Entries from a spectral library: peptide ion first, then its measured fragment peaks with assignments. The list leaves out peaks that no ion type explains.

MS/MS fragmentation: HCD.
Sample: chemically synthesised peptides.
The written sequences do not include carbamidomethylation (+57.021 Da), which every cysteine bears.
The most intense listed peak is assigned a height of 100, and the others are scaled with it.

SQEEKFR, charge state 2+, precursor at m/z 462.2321
[175.12, 10] <y1+> / [188.10, 3] <a2+>
[199.07, 8] <b2-NH3+> / [216.10, 62] <b2+>
[322.19, 13] <y2+> / [345.14, 15] <b3+>
[345.68, 7] <y5-H2O++> / [354.69, 9] <y5++>
[409.71, 2] <y6-H2O++> / [410.21, 9] <y6-NH3++>
[418.72, 11] <y6++> / [446.19, 2] <a4+>
[450.28, 17] <y3+> / [453.23, 35] <precursor-H2O++>
[453.72, 39] <precursor-NH3++> / [474.19, 11] <b4+>
[579.33, 33] <y4+> / [602.28, 4] <b5+>
[690.35, 3] <y5-H2O+> / [691.35, 4] <y5-NH3+>
[708.37, 100] <y5+> / [749.34, 5] <b6+>
ID confidence: 99%

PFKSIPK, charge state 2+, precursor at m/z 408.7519
[120.08, 7] <imm F> / [129.10, 73] <y1-H2O+>
[130.09, 8] <y1-NH3+> / [147.11, 23] <y1+>
[217.13, 56] <a2+> / [226.15, 29] <y2-H2O+>
[244.17, 100] <y2+> / [245.13, 32] <b2+>
[311.21, 3] <internal KSI-H2O> / [326.69, 4] <b6-H2O++>
[329.22, 6] <internal KSI> / [335.70, 7] <b6++>
[357.25, 5] <y3+> / [360.23, 11] <y6++>
[373.22, 15] <b3+> / [399.75, 44] <precursor-H2O++>
[442.24, 5] <b4-H2O+> / [444.28, 22] <y4+>
[460.26, 11] <b4+> / [476.29, 9] <internal FKSI>
[545.34, 8] <a5+> / [554.37, 6] <y5-H2O+>
[555.33, 16] <b5-H2O+> / [572.38, 80] <y5+>
[573.34, 20] <b5+> / [652.38, 3] <b6-H2O+>
[670.39, 6] <b6+> / [701.43, 5] <y6-H2O+>
[719.44, 81] <y6+>
ID confidence: 99%

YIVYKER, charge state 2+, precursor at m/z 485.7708
[136.08, 14] <imm Y> / [175.12, 4] <y1+>
[249.16, 64] <a2+> / [277.15, 37] <b2+>
[304.16, 3] <y2+> / [347.70, 32] <y5++>
[376.22, 8] <b3+> / [404.24, 14] <y6++>
[432.26, 9] <y3+> / [477.26, 2] <precursor-NH3++>
[595.32, 37] <y4+> / [677.36, 1] <y5-NH3+>
[694.39, 100] <y5+> / [796.42, 1] <b6+>
[807.47, 5] <y6+>
ID confidence: 99%

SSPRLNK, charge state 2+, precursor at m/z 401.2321
[129.10, 22] <y1-H2O+> / [130.09, 9] <y1-NH3+>
[147.08, 50] <a2+> / [147.11, 22] <y1+>
[175.07, 52] <b2+> / [261.16, 3] <y2+>
[305.69, 15] <y5-NH3++> / [314.20, 92] <y5++>
[348.71, 4] <y6-H2O++> / [349.20, 2] <y6-NH3++>
[357.72, 24] <y6++> / [392.23, 38] <precursor-H2O++>
[428.22, 3] <b4+> / [481.29, 4] <internal PRLN>
[513.32, 3] <y4-NH3+> / [530.34, 3] <y4+>
[541.31, 3] <b5+> / [610.37, 22] <y5-NH3+>
[627.39, 100] <y5+> / [655.35, 26] <b6+>
[714.42, 3] <y6+>
ID confidence: 99%